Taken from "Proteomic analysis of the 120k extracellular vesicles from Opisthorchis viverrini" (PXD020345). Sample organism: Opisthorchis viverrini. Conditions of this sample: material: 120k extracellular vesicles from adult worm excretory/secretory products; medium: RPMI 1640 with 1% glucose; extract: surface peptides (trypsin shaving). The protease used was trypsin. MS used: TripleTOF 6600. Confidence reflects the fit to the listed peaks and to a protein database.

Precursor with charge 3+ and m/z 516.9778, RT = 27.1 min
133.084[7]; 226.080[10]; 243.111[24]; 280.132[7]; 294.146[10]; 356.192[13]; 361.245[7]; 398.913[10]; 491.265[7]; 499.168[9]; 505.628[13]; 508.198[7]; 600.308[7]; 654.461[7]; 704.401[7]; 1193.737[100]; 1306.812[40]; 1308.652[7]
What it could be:
#1 NQIPGSRVPLLQVK (about even)
Observed mass: 1547.912 Da
Peaks accounted for:
226.080: b2-17
243.111: b2
356.192: b3
1193.737: y11
1306.812: y12